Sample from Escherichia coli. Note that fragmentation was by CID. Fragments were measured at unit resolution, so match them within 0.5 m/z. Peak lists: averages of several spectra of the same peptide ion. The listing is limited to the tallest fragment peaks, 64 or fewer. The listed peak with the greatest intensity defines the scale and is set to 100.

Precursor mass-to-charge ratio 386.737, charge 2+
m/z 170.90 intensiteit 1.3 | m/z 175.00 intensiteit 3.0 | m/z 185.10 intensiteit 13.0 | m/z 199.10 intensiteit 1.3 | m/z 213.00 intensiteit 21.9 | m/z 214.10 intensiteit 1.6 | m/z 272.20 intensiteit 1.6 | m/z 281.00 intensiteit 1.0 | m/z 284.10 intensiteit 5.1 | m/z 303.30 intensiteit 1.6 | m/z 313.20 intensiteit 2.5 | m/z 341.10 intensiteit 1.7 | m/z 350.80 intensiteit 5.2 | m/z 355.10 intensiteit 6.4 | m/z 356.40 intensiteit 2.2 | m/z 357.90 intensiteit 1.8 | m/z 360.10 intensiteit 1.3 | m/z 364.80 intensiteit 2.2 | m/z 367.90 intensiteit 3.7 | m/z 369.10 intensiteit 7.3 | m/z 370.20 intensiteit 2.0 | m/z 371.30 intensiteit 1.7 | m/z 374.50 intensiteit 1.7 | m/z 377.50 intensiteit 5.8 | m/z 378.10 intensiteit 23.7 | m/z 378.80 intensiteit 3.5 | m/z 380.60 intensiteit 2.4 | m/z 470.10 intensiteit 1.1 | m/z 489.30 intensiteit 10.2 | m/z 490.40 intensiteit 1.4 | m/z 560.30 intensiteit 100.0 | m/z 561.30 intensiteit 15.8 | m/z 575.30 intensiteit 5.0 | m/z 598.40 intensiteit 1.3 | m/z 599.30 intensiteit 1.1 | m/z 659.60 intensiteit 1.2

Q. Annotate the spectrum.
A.
y1: 175.00
a2: 185.10
b2: 213.00
b3: 284.10
y4: 489.30
y4 isotope: 490.40
y5: 560.30
y5 isotope: 561.30

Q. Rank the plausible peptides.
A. LVAVSQR
Chance of being right: 95%

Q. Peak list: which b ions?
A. b2 and b3.

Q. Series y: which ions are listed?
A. y1, y4 and y5.

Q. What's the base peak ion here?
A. Peak m/z 560.30 -> y5: the last 5 residues (AVSQR), charge 1+.

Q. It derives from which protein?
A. N-succinylglutamate 5-semialdehyde dehydrogenase (astD, P76217), residues 298 to 304.